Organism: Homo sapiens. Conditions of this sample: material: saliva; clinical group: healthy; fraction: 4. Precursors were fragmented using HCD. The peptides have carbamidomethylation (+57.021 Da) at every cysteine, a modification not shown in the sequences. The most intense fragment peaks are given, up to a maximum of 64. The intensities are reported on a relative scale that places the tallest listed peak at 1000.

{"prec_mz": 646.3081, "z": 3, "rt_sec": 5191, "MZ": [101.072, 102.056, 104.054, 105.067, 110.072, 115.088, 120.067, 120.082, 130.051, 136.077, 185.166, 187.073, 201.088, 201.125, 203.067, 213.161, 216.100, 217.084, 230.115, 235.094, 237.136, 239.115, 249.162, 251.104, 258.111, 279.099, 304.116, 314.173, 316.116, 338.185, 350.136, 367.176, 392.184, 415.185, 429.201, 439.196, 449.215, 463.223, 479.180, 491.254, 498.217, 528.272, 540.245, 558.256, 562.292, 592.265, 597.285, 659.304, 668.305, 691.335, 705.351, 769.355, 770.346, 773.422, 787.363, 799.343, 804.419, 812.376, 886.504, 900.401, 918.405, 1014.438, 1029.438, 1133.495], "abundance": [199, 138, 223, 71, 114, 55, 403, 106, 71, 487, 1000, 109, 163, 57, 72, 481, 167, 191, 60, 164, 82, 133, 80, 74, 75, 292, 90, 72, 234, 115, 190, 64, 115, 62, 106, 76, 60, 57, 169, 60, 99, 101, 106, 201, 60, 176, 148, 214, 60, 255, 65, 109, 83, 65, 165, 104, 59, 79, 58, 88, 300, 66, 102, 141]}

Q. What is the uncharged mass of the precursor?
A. 1935.902 Da = 3 × (m/z − 1.00728).

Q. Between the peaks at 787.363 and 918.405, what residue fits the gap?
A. The residue matching the gap of 131.042 is methionine (M), residue mass 131.040.

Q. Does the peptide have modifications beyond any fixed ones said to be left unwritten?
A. None to report.

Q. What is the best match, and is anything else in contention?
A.
- VLYDAELSQMQTHVSDT: 0.99

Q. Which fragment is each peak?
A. 120.067 y(1), 235.094 y(2), 558.256 y(5), 659.304 y(6), 787.363 y(7), 918.405 y(8), 1133.495 y(10), 213.161 b(2), 491.254 b(4), 562.292 b(5), 691.335 b(6), 804.419 b(7), 102.056 y(1)-H2O, 217.084 y(2)-H2O, 304.116 y(3)-H2O, 540.245 y(5)-H2O, 769.355 y(7)-H2O, 900.401 y(8)-H2O, 1029.438 y(9)-NH3, 185.166 a(2), 187.073 int(DA), 201.088 int(AE), 201.125 int(LS), 203.067 int(SD), 216.100 int(SQ), 230.115 int(QT), 237.136 int(HV), 239.115 int(TH), 251.104 int(YD-CO), 279.099 int(YD), 314.173 int(AEL), 316.116 int(DAE), 338.185 int(THV), 350.136 int(YDA), 367.176 int(QTH), 392.184 int(LYD), 429.201 int(DAEL), 439.196 int(HVSD), 463.223 int(LYDA), 479.180 int(YDAE), 498.217 int(MQTH), 101.072 immonium Q, 104.054 immonium M, 110.072 immonium H, 136.077 immonium Y

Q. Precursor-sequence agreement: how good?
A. A theoretical m/z of 646.3034 puts the error at +7.3 ppm.

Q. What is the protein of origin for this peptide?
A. Keratin, type II cytoskeletal 4 (KRT4, P19013), residues 274 to 290.